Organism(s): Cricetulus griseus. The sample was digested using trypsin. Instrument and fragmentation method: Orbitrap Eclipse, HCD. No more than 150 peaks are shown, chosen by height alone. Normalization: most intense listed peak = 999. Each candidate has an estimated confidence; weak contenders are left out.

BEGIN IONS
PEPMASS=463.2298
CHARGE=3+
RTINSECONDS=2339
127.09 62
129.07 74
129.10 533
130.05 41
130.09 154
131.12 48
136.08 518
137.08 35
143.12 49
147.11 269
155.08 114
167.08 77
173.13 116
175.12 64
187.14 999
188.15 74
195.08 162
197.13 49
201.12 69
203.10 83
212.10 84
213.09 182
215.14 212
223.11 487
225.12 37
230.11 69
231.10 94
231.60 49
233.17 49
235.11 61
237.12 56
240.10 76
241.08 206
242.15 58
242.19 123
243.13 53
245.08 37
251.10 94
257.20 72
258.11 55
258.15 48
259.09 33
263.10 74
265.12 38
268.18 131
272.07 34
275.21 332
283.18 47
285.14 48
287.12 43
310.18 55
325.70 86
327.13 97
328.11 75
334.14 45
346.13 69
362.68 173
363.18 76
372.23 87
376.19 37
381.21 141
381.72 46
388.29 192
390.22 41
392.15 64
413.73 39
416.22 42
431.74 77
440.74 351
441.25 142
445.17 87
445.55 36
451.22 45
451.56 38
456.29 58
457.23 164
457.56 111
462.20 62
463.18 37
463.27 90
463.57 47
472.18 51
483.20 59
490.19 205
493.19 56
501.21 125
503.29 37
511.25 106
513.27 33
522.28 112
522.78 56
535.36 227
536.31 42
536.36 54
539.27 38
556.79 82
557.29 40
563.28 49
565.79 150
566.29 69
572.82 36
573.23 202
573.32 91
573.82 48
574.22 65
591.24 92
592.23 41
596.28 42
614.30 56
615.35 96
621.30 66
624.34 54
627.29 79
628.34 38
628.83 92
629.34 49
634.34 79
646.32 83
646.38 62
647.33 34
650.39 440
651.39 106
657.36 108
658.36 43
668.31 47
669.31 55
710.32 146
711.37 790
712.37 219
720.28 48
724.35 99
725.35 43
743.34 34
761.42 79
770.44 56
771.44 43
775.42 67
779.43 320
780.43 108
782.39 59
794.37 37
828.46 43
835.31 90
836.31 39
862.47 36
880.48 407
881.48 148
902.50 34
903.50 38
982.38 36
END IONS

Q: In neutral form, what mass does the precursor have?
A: (m/z − 1.00728) × 3 = 1386.668 Da.

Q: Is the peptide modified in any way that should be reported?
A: Nope.

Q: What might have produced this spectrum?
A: QESYTEDFIKK (99%)

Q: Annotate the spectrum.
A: 129.10 [y(1)-H2O], 130.09 [y(1)-NH3], 136.08 [imm Y], 137.08 [imm Y isotope], 147.11 [y(1)], 230.11 [a(2)], 240.10 [b(2)-H2O], 241.08 [b(2)-NH3], 257.20 [y(2)-H2O], 258.11 [b(2)], 268.18 [y(4)++], 275.21 [y(2)], 325.70 [y(5)++], 327.13 [b(3)-H2O], 328.11 [b(3)-NH3], 346.13 [int(TED)], 376.19 [int(DFI)], 381.21 [y(6)-H2O++], 381.72 [y(6)-H2O++ isotope], 388.29 [y(3)], 390.22 [y(6)++], 392.15 [int(EDF)], 431.74 [y(7)-H2O++], 440.74 [y(7)++], 441.25 [y(7)++ isotope], 457.23 [p-H2O+++], 457.56 [p-H2O+++ isotope], 490.19 [b(4)-H2O], 493.19 [int(TEDF)], 513.27 [y(8)-H2O++], 522.28 [y(8)++], 522.78 [y(8)++ isotope], 535.36 [y(4)], 536.36 [y(4) isotope], 556.79 [y(9)-H2O++], 557.29 [y(9)-H2O++ isotope], 565.79 [y(9)++], 566.29 [y(9)++ isotope], 591.24 [b(5)-H2O], 592.23 [b(5)-NH3], 621.30 [y(10)-H2O++], 650.39 [y(5)], 651.39 [y(5) isotope], 720.28 [b(6)-H2O], 761.42 [y(6)-H2O], 779.43 [y(6)], 780.43 [y(6) isotope], 835.31 [b(7)-H2O], 836.31 [b(7)-H2O isotope], 862.47 [y(7)-H2O], 880.48 [y(7)], 881.48 [y(7) isotope], 982.38 [b(8)-H2O]

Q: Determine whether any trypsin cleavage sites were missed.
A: 1 found, after K10.

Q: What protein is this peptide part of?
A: Small ribosomal subunit protein uS9m (Mrps9, G3H5N7), residues 66 to 76.

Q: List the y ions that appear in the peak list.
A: y1, y2, y3, y4, y5, y6, y7, y8 and y9.

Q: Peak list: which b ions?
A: b2.